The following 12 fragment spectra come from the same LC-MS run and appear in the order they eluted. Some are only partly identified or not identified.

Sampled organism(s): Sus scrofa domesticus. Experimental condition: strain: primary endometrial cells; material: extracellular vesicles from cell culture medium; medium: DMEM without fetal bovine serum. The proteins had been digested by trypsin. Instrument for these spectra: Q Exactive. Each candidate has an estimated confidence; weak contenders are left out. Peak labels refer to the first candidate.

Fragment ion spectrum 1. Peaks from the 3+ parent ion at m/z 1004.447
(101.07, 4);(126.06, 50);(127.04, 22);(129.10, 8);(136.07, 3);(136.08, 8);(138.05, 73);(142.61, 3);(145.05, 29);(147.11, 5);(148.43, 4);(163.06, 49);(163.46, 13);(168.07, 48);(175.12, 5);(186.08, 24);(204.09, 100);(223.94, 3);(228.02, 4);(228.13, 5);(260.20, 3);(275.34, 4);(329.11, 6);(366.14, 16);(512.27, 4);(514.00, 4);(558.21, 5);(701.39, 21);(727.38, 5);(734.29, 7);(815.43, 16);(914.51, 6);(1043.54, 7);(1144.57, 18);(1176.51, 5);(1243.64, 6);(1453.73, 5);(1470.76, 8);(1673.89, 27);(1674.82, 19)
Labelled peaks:
175.12	y1
701.39	y7
815.43	y8
914.51	y9
1043.54	y10
1243.64	y12
228.13	b2
138.05	HexNAc fragment
168.07	HexNAc-2H2O
186.08	HexNAc-H2O
204.09	HexNAc
366.14	HexHexNAc
1470.76	Y0
1673.89	Y1
Interpretation: IN(+1540.53)VTEVNPLGASTR [90%]
Monoisotopic mass: 3010.3123 Da; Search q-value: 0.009

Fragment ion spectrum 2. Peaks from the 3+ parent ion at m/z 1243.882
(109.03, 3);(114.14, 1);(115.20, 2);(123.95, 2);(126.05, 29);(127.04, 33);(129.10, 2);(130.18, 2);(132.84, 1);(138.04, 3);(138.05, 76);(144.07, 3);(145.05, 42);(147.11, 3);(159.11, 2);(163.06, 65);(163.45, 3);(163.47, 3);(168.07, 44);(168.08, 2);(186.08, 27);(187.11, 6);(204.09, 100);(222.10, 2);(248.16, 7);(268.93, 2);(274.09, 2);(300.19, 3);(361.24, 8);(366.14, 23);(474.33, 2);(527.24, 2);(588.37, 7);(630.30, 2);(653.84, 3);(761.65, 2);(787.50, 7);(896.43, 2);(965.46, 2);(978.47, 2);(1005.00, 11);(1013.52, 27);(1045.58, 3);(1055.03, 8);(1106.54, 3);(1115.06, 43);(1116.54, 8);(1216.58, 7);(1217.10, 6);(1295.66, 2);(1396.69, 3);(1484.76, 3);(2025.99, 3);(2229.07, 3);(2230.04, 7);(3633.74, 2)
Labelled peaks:
147.11	y1
248.16	y2
361.24	y3
474.33	y4
588.37	y5
787.50	y7
1045.58	y9
1295.66	y11
187.11	b2
300.19	b3
630.30	b6
159.11	a2
138.05	HexNAc fragment
144.07	HexNAc fragment
168.07	HexNAc-2H2O
186.08	HexNAc-H2O
204.09	HexNAc
366.14	HexHexNAc
1013.52	Y0++
1115.06	Y1++
1216.58	Y2++
Interpretation: SVLEN(+1702.58)STSYEEAKNILTK via the M+1 peak [90%]
Monoisotopic mass: 3727.6080 Da; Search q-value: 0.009

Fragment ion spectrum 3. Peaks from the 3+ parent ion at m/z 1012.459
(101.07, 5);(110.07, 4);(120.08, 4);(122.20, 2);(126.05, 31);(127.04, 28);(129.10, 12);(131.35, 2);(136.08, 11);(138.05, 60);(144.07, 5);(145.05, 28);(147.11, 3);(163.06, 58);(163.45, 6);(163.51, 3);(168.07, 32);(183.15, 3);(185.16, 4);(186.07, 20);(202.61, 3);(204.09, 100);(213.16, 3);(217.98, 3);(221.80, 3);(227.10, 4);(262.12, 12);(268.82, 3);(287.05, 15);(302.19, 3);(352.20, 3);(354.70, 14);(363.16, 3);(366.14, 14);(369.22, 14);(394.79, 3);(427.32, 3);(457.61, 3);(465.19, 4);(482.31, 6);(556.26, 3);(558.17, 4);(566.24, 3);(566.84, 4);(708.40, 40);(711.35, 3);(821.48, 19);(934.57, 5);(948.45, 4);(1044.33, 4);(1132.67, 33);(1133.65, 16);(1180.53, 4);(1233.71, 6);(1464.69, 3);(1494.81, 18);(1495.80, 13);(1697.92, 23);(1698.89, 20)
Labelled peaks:
369.22	y3
482.31	y4
708.40	y6
354.70	y6++
821.48	y7
934.57	y8
1132.67	y10
566.84	y10++
1233.71	y11
262.12	b2
363.16	b3
352.20	y3-NH3
138.05	HexNAc fragment
144.07	HexNAc fragment
168.07	HexNAc-2H2O
186.07	HexNAc-H2O
204.09	HexNAc
366.14	HexHexNAc
1494.81	Y0
1697.92	Y1
227.10	internal PE
120.08	immonium F
Interpretation: N(+1540.53)FTPTILPELPPR [90%]
Monoisotopic mass: 3034.3527 Da; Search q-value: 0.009

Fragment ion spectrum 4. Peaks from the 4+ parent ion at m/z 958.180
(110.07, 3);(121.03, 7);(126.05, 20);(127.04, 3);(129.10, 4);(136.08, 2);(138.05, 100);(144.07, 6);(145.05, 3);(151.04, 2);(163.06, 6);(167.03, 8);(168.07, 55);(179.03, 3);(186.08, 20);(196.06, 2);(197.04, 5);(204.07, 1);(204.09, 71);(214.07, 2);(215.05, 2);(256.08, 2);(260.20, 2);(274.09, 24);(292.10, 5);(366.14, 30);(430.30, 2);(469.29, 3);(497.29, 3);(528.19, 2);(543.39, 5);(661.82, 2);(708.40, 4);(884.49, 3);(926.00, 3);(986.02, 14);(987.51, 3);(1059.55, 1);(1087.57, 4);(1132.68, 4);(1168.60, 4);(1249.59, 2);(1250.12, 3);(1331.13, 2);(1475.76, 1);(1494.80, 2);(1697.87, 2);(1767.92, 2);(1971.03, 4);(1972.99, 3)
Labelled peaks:
260.20	y2
430.30	y4
543.39	y5
497.29	b4
129.10	y1-H2O
469.29	a4
138.05	HexNAc fragment
144.07	HexNAc fragment
168.07	HexNAc-2H2O
186.08	HexNAc-H2O
204.09	HexNAc
366.14	HexHexNAc
528.19	Hex2HexNAc
884.49	Y0++
986.02	Y1++
1087.57	Y2++
1168.60	Y3++
1249.59	Y4++
1971.03	Y1
110.07	immonium H
Interpretation: VIFHPDNSTVDIGLIK carrying about 2061 Da of N-glycan of unsettled composition, taking the precursor as the M+1 isotope peak [90%]

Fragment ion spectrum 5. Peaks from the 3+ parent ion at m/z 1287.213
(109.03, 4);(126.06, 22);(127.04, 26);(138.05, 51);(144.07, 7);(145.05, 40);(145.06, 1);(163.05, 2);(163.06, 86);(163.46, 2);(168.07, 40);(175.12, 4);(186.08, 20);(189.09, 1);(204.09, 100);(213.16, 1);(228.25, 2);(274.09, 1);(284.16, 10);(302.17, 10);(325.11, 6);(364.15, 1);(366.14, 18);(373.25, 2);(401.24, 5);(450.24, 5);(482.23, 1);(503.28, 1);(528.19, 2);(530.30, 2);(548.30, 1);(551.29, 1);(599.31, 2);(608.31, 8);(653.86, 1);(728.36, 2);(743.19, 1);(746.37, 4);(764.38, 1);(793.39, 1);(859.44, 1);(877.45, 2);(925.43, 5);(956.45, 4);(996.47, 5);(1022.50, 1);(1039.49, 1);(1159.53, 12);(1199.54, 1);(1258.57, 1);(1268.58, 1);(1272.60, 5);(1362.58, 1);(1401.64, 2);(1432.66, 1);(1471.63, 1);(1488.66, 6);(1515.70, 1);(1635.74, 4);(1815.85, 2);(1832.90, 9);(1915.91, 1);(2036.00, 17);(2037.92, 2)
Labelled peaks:
175.12	y1
450.24	y4
551.29	y5
608.31	y6
793.39	y8
956.45	y9
189.09	b2
302.17	b3
401.24	b4
548.30	b5
764.38	b7
877.45	b8
1268.58	y12-NH3
284.16	b3-H2O
530.30	b5-H2O
746.37	b7-H2O
859.44	b8-H2O
373.25	a4
138.05	HexNAc fragment
144.07	HexNAc fragment
168.07	HexNAc-2H2O
186.08	HexNAc-H2O
204.09	HexNAc
366.14	HexHexNAc
528.19	Hex2HexNAc
1832.90	Y0
2036.00	Y1
213.16	internal IV
364.15	internal FSE
Interpretation: TSIVFSEIYAN(+2026.69)GTFGAR [90%]
Monoisotopic mass: 3858.5974 Da; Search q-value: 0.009

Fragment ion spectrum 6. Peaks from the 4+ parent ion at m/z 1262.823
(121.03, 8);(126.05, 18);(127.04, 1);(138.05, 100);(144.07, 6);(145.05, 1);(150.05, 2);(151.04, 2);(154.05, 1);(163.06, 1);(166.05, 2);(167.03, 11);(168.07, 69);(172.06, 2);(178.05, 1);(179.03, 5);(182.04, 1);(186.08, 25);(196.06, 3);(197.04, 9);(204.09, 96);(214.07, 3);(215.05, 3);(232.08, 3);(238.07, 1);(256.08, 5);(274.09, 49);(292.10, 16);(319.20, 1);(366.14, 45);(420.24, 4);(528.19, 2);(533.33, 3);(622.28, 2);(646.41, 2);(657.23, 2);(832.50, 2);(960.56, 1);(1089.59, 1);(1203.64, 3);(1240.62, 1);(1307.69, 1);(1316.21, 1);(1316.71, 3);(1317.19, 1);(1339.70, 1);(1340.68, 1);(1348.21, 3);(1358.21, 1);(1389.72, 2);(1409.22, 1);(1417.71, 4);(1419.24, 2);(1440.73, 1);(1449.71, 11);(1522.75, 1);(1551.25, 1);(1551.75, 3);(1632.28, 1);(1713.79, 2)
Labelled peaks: none made
Interpretation: unassigned

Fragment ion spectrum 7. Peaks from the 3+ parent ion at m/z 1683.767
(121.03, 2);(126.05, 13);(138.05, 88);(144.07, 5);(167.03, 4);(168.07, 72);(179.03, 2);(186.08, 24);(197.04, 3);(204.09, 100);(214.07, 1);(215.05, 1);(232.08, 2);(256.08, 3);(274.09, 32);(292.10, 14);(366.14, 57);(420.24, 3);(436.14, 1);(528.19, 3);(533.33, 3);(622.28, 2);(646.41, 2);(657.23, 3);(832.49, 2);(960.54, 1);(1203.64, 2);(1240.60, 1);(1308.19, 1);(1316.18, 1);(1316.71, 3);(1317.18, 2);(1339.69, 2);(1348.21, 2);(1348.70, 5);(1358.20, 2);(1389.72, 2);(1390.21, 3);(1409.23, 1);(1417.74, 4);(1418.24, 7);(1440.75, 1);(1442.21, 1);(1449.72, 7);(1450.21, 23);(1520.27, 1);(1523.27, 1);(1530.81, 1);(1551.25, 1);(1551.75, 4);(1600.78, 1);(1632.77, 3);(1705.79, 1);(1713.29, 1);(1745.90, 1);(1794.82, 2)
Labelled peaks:
420.24	y4
533.33	y5
646.41	y6
832.49	y7
960.54	y8
1203.64	y10
1316.71	y11
622.28	b5
138.05	HexNAc fragment
144.07	HexNAc fragment
168.07	HexNAc-2H2O
186.08	HexNAc-H2O
204.09	HexNAc
366.14	HexHexNAc
528.19	Hex2HexNAc
1348.21	Y0++
1449.72	Y1++
1551.25	Y2++
1450.21	Y1++ isotope
1551.75	Y2++ isotope
Interpretation: M(+15.99)ISHHNLTSGATLINEQWLLTTAK with an N-glycan of about 2353 Da, composition not settled, taking the precursor as the M+1 isotope peak [90%]

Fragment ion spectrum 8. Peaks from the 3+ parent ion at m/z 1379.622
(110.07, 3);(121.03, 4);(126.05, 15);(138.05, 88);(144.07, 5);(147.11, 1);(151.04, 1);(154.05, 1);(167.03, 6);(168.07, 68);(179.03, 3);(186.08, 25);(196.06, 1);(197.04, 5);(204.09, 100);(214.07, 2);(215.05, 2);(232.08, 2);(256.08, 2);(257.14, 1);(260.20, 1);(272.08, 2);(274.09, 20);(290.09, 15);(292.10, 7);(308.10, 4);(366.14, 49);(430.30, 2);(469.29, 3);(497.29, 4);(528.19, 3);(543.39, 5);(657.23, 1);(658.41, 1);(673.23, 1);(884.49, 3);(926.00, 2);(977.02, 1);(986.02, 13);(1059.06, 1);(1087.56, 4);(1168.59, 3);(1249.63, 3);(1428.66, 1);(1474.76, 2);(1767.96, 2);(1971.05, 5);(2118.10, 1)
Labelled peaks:
147.11	y1
260.20	y2
430.30	y4
543.39	y5
658.41	y6
497.29	b4
469.29	a4
138.05	HexNAc fragment
144.07	HexNAc fragment
168.07	HexNAc-2H2O
186.08	HexNAc-H2O
204.09	HexNAc
274.09	NeuAc-H2O
292.10	NeuAc
366.14	HexHexNAc
528.19	Hex2HexNAc
657.23	HexHexNAcNeuAc
884.49	Y0++
986.02	Y1++
1059.06	Y1+Fuc++
1087.56	Y2++
1168.59	Y3++
1249.63	Y4++
1767.96	Y0
1971.05	Y1
110.07	immonium H
Interpretation: VIFHPDNSTVDIGLIK carrying about 2368 Da of N-glycan of unsettled composition, taking the precursor as the M+1 isotope peak [90%]

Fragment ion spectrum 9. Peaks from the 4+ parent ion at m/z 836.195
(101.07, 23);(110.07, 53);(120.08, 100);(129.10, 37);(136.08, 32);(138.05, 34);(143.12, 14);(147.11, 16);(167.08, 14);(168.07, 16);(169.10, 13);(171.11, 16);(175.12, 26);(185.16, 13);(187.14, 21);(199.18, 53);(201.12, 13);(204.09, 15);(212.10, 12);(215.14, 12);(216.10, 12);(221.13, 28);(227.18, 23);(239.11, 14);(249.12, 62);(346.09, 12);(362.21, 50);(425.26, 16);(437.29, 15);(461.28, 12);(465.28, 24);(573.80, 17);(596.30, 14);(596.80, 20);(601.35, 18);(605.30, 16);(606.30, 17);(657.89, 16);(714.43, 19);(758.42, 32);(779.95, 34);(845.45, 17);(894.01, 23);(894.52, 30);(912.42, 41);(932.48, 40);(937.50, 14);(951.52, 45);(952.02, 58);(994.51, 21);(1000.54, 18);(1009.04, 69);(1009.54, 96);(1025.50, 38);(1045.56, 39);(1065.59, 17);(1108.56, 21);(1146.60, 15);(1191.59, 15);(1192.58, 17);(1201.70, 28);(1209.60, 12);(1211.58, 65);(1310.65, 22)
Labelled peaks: none made
Interpretation: no peptide assigned

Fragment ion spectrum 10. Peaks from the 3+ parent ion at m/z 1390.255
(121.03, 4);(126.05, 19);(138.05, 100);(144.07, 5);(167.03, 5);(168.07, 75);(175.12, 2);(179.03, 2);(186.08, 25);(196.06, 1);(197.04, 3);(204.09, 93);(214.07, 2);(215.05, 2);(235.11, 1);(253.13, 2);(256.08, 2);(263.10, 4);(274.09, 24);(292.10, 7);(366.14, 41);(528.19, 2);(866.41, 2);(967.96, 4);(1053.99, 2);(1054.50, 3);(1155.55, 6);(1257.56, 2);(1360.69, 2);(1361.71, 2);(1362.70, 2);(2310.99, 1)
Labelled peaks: none made
Interpretation: no peptide assigned

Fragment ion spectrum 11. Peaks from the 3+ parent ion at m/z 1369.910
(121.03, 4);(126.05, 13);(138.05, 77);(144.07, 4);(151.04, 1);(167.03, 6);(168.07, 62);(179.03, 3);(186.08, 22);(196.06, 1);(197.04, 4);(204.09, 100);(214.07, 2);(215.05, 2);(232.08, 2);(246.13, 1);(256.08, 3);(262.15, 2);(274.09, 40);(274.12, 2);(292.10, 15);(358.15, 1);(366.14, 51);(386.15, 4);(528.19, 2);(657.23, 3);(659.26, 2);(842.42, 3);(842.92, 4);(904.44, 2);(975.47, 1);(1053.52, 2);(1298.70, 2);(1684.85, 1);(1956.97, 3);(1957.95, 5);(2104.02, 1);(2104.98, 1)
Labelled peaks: none made
Interpretation: unknown

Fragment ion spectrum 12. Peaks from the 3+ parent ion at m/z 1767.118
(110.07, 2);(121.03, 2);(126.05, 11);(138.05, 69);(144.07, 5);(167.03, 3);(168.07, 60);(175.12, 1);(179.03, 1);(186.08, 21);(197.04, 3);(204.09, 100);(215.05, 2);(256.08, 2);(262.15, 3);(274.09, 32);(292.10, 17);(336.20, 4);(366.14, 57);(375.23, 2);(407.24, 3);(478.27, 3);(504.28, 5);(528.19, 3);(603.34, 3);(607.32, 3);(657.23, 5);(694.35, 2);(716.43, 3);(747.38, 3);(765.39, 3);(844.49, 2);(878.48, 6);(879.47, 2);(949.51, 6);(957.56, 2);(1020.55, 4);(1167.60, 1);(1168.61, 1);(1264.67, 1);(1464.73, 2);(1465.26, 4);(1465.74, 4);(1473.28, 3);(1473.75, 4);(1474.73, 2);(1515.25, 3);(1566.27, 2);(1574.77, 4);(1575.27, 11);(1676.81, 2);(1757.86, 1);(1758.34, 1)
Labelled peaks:
175.12	y1
262.15	y2
375.23	y3
504.28	y4
603.34	y5
716.43	y6
844.49	y7
957.56	y8
1264.67	y11
1465.74	y13
336.20	b3
407.24	b4
478.27	b5
607.32	b6
694.35	b7
765.39	b8
878.48	b9
949.51	b10
1020.55	b11
1167.60	b12
747.38	b8-H2O
138.05	HexNAc fragment
144.07	HexNAc fragment
168.07	HexNAc-2H2O
186.08	HexNAc-H2O
204.09	HexNAc
366.14	HexHexNAc
528.19	Hex2HexNAc
1473.28	Y0++
1574.77	Y1++
110.07	immonium H
1168.61	b12 isotope
1575.27	Y1++ isotope
Interpretation: VVHAAESALAAFNAQSNGSYLQLVEISR, glycosylated (about 2353 Da of glycan, composition uncertain), taking the precursor as the M+1 isotope peak [90%]